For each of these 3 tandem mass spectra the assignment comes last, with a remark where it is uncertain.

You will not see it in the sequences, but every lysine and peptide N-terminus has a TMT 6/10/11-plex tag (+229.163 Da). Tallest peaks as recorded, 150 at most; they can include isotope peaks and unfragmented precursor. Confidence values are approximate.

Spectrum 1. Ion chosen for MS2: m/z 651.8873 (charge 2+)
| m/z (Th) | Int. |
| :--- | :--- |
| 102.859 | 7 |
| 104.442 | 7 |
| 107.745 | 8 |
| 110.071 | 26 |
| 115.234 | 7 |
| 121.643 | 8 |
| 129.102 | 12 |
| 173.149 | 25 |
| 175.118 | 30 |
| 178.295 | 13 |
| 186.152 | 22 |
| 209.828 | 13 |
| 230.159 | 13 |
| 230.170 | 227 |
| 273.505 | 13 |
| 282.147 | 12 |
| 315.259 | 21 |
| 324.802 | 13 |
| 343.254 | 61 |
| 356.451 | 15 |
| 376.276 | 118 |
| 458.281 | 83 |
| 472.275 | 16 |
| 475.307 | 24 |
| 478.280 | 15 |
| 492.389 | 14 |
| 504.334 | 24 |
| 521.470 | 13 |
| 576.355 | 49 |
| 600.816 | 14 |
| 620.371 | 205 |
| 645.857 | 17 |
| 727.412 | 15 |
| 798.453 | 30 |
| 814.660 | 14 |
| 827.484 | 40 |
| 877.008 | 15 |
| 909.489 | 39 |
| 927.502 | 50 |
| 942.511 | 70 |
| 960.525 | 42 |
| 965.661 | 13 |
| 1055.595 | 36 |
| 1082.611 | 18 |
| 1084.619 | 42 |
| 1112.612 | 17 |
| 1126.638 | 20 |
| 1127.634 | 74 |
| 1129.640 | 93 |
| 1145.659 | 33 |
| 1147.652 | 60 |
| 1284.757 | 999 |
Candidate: unknown
Precursor neutral mass: 1301.760 Da

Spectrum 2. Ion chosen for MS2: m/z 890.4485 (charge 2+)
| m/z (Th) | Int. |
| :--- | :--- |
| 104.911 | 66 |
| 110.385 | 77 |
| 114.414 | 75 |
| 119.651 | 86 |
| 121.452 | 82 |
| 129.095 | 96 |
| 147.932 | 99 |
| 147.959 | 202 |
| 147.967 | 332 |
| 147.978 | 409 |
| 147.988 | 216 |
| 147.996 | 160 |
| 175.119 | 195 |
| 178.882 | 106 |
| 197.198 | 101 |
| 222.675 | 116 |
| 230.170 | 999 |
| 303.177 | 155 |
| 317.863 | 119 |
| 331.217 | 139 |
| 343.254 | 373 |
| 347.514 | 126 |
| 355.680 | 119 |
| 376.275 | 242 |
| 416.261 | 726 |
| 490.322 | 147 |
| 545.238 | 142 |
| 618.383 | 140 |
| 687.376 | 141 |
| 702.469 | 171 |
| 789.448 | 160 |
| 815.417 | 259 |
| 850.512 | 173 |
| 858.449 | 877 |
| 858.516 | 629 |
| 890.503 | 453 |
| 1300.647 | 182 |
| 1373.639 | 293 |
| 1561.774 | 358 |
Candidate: LFQGNSPM[+15.9949]EDLGAR, probability 95%
Matched intensity: 43% | Cleavages seen: 7 of 13 | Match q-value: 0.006 | Precursor neutral mass: 1778.882 Da
Peak identities: 175.119: y(1), 230.170: whole tag, 303.177: y(3), 343.254: b(1), 416.261: y(4), 490.322: b(2), 618.383: b(3), 789.448: b(5), 858.449: precursor-64^2+, 1373.639: y(13)-64

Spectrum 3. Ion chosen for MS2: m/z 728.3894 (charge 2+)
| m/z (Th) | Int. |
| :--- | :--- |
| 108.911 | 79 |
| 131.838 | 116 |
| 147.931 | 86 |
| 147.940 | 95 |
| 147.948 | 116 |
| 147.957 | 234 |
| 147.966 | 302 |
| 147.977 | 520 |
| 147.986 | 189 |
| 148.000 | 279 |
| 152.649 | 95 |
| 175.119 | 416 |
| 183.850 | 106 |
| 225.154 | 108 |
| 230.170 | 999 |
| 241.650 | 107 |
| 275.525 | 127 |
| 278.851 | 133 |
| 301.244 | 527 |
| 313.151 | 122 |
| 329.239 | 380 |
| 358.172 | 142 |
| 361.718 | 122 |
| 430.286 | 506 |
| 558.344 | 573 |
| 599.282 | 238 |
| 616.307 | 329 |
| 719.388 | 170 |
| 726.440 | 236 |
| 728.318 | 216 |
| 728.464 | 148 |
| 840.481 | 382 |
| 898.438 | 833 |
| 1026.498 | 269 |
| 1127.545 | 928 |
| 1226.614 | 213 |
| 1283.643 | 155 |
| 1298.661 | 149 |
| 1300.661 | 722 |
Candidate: VTQPANPGSAER, probability 85%
Matched intensity: 61% | Cleavages seen: 6 of 11 | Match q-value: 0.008 | Organism: Canis lupus | Precursor neutral mass: 1454.764 Da
Peak identities: 175.119: y(1), 230.170: whole tag, 301.244: a(1), 313.151: internal PGSA, 329.239: b(1), 358.172: y(3)-17, 430.286: b(2), 558.344: b(3), 599.282: y(6)-17, 616.307: y(6), 719.388: precursor-18^2+, 726.440: b(5), 840.481: b(6), 898.438: y(9), 1026.498: y(10), 1127.545: y(11)

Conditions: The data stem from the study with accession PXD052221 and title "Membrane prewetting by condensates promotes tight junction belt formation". Organism of origin: Canis lupus familiaris. The sample: strain: MDCK-II. Proteolytic enzyme: trypsin. Acquisition was done on Orbitrap Fusion Lumos.